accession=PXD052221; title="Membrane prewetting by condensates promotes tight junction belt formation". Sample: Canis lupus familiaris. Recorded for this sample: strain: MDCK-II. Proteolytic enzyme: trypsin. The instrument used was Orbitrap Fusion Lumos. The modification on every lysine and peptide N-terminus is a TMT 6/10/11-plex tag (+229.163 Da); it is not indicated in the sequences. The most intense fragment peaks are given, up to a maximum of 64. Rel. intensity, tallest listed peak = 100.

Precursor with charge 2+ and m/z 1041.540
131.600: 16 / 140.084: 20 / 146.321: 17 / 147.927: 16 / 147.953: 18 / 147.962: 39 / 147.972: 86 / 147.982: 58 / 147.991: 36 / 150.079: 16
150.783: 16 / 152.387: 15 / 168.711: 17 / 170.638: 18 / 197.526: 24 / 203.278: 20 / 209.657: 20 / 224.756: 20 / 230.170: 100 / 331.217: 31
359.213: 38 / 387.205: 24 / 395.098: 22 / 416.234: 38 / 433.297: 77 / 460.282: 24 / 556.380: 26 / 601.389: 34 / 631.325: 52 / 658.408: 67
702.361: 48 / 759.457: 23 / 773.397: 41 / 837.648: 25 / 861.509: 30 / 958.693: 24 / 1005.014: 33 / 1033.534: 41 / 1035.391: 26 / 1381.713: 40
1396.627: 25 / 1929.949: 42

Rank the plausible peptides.
1) EGAGSAATSSSSTTGPAGK | 99%

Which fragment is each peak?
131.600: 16 ? / 140.084: 20 ? / 146.321: 17 ? / 147.927: 16 ? / 147.953: 18 ? / 147.962: 39 ? / 147.972: 86 ? / 147.982: 58 ? / 147.991: 36 ? / 150.079: 16 ?
150.783: 16 ? / 152.387: 15 ? / 168.711: 17 ? / 170.638: 18 ? / 197.526: 24 ? / 203.278: 20 ? / 209.657: 20 ? / 224.756: 20 ? / 230.170: 100 tag ion / 331.217: 31 a1
359.213: 38 b1 / 387.205: 24 ? / 395.098: 22 ? / 416.234: 38 b2 / 433.297: 77 y2 / 460.282: 24 ? / 556.380: 26 ? / 601.389: 34 y4 / 631.325: 52 b5 / 658.408: 67 y5
702.361: 48 b6 / 759.457: 23 y6 / 773.397: 41 b7 / 837.648: 25 ? / 861.509: 30 ? / 958.693: 24 ? / 1005.014: 33 ? / 1033.534: 41 ? / 1035.391: 26 ? / 1381.713: 40 ?
1396.627: 25 ? / 1929.949: 42 ?

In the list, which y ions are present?
y2, y4, y5 and y6.

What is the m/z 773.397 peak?
The signal at m/z 773.397 corresponds to b7, namely the first 7 residues (EGAGSAA), charge 1+.